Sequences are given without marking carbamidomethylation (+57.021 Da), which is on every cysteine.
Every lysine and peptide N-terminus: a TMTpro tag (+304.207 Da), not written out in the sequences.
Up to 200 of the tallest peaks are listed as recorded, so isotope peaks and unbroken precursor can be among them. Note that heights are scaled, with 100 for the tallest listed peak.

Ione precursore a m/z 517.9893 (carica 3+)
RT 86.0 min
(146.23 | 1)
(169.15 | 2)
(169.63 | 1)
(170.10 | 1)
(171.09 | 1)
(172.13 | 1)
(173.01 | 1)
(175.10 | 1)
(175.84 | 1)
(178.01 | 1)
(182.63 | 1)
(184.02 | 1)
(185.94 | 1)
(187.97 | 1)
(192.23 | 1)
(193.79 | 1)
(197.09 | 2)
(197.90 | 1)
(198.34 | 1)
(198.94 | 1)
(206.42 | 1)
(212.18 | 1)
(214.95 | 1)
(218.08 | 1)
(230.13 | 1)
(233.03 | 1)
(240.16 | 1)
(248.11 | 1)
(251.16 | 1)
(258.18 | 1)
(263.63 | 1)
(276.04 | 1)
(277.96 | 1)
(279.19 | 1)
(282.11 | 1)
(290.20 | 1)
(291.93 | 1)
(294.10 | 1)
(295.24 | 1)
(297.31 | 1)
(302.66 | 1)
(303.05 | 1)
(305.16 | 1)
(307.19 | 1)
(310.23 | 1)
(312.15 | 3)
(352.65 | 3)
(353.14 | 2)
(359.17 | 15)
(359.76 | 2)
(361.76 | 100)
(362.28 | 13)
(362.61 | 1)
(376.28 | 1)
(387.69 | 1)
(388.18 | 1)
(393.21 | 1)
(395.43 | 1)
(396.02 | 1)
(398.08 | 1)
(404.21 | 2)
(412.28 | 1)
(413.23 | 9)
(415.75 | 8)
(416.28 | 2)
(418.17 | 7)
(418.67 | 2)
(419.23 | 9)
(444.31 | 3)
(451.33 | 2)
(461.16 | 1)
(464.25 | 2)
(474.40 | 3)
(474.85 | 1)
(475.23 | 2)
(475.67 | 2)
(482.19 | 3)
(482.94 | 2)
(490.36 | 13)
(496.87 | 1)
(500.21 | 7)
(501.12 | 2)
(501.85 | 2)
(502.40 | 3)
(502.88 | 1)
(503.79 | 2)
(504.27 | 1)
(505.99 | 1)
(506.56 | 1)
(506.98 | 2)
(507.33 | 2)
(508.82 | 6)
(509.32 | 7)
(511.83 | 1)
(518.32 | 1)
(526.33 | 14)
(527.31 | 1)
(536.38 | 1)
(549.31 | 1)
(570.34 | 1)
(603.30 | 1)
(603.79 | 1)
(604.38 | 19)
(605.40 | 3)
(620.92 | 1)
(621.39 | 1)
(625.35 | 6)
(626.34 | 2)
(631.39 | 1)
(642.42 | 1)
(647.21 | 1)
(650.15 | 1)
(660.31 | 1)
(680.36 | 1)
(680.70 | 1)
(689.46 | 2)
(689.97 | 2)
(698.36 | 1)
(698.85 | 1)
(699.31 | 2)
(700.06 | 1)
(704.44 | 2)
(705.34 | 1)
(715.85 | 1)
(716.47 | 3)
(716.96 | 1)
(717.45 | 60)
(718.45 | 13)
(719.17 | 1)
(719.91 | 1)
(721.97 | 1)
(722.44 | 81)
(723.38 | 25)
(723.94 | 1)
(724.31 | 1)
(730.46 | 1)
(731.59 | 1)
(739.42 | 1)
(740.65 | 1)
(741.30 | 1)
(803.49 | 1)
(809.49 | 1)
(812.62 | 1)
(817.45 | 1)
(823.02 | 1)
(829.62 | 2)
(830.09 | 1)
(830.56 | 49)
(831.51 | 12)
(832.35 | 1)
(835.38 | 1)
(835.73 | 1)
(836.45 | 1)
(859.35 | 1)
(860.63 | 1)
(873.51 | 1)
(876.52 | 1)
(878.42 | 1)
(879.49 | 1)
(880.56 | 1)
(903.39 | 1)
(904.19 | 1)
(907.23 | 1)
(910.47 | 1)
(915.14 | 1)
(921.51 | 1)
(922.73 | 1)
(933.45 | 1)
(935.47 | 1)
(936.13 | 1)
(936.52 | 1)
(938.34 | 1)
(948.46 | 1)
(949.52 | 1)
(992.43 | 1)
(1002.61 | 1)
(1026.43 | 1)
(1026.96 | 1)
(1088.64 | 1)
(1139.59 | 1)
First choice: VAELLPVLTHR
Confidence: confident, 99%
Runners-up: none in contention
Mods: only the fixed ones; Formula: C65[13C]7H123N17[15N]2O18; Precursor error: -0.5 ppm; Matched intensity: 69%; Cleavages seen: 7 of 10; Protein: Uncharacterized protein (KY5_1105, A0A291Q3M8); Organism: Streptomyces formicae; Order not fixed by the main ion series: V1-E3, H10-R11
Peak annotations:
361.76	y6^2+
722.44	y6
717.45	b4
830.56	b5
723.38	y6 isotope
604.38	b3
526.33	y4
718.45	b4 isotope
831.51	b5 isotope
413.23	y3
415.75	b5^2+
418.17	y7^2+
509.32	y4-NH3
625.35	y5
312.15	y2
605.40	b3 isotope
704.44	y6-H2O
464.25	b6^2+
626.34	y5 isotope
527.31	y4 isotope
705.34	y6-H2O isotope

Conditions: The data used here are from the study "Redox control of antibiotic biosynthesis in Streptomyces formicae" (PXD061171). Sample: Streptomyces formicae. Experimental condition: material: whole-cell biomass; medium: SFM agar; time: 5 days growth. The peptides result from digestion with trypsin. Note that the data were acquired on Orbitrap Eclipse with CID fragmentation. Fragment tolerance: 0.5 m/z.